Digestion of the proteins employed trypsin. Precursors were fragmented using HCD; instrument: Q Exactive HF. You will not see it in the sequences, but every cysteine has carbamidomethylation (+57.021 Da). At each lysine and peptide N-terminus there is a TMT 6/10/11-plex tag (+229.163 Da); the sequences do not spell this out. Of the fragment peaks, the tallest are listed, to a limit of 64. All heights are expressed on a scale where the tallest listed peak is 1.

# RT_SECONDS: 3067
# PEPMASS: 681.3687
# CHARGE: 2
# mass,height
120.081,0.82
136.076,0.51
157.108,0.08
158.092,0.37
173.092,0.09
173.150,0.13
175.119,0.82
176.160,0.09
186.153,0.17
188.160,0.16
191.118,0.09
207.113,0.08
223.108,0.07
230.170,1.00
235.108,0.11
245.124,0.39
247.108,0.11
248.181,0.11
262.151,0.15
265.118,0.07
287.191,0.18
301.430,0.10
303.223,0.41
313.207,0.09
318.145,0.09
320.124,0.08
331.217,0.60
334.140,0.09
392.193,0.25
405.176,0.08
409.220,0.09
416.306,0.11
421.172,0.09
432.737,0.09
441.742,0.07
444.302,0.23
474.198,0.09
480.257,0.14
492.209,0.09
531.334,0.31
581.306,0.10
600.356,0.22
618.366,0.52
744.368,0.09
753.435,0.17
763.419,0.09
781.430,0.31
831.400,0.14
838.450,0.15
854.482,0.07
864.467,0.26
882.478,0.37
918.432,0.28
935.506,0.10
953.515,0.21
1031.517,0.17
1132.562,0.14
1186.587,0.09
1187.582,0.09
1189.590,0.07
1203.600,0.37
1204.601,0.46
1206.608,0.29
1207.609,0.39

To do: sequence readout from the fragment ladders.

The precursor has m/z 681.3687 and charge 2+, which gives a neutral mass of 1360.723 Da.

y ladder, read from the C-terminal end, beginning with water plus a proton (19.018):
y1 175.119: +156.101 = R
y2 262.151: +87.032 = S
y3 409.220: +147.069 = F
y4 480.257: +71.037 = A
y5 581.306: +101.049 = T
y6 744.368: +163.062 = Y
y7 831.400: +87.032 = S
y8 918.432: +87.032 = S
y9 1031.517: +113.085 = L/I
Gap between the last y ion and the whole peptide (MH+): 330.21 = T with the terminal +229.16

The b ladder begins at 1.007 (a proton) and is read from the N-terminus:
b1 331.217: +330.210 = T with the terminal +229.16
b2 444.302: +113.085 = L/I
b3 531.334: +87.032 = S
b4 618.366: +87.032 = S
b5 781.430: +163.064 = Y
b6 882.478: +101.048 = T
b7 953.515: +71.037 = A
Delta (MH+ - H2O - last b): 390.20 = residues not identified by this step

The spectrum is assigned to TISSYTAFSR, calculated mass 1360.719 Da. Note that the steps do not separate L from I.

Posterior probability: 99%
Annotated peaks: 120.081 -> immonium F; 136.076 -> immonium Y; 157.108 -> y1-H2O; 158.092 -> y1-NH3; 173.092 -> internal-TA; 175.119 -> y1; 207.113 -> internal-FS-CO; 230.170 -> intact tag; 235.108 -> internal-FS; 245.124 -> y2-NH3; 247.108 -> internal-YT-H2O; 262.151 -> y2; 265.118 -> internal-YT; 303.223 -> a1; 331.217 -> b1; 392.193 -> y3-NH3; 409.220 -> y3; 416.306 -> a2; 444.302 -> b2; 480.257 -> y4; 531.334 -> b3; 581.306 -> y5; 600.356 -> b4-H2O; 618.366 -> b4; 744.368 -> y6; 753.435 -> a5; 763.419 -> b5-H2O; 781.430 -> b5; 831.400 -> y7; 854.482 -> a6; 864.467 -> b6-H2O; 882.478 -> b6; 918.432 -> y8; 935.506 -> b7-H2O; 953.515 -> b7; 1031.517 -> y9